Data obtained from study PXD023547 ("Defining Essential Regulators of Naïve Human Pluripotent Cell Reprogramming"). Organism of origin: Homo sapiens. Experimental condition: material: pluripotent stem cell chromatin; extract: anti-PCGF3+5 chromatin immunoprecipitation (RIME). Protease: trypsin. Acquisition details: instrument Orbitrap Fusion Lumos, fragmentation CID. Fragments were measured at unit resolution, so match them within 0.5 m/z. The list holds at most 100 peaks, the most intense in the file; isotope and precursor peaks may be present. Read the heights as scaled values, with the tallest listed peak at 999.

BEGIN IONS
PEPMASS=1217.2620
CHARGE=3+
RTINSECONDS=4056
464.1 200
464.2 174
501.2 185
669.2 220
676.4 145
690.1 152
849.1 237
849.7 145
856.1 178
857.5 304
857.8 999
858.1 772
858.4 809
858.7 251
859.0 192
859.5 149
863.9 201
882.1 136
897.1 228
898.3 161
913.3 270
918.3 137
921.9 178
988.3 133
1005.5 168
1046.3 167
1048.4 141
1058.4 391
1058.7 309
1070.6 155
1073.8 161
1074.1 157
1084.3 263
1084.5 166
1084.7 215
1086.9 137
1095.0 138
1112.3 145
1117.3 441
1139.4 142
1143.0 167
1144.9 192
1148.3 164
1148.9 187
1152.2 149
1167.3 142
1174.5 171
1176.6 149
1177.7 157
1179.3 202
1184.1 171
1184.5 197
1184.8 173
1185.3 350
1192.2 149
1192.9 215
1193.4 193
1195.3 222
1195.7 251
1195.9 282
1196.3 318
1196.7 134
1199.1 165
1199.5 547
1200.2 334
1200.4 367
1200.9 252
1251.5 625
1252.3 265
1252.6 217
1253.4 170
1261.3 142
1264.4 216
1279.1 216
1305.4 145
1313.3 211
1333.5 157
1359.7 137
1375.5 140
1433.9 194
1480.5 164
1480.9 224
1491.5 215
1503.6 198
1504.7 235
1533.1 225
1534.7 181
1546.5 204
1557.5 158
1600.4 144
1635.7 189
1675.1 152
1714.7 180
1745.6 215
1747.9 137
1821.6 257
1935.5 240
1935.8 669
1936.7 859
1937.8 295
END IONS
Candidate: [TMTpro]-QQEVETELK[Glutaryl]MWDPHNDPNAQGDAFK[TMTpro] (prob. 0.40); or another sequence or form (prob. 0.60)
Measured neutral mass: 3648.764 Da
Peak annotations:
m/z 669.2: y3
m/z 690.1: b3
m/z 857.8: y13++
m/z 918.3: b5
m/z 1073.8: y16++
m/z 1148.3: b7
m/z 1195.3: y17++
m/z 1200.2: b16++
m/z 1251.5: y9
m/z 1252.3: y9 13C
m/z 1261.3: b8
m/z 1305.4: b18++
m/z 1480.5: y11 or y22++
m/z 1503.6: b9
m/z 1600.4: b24++ or y24-H2O++
m/z 1714.7: y13
m/z 1935.8: b12
m/z 1936.7: b12 13C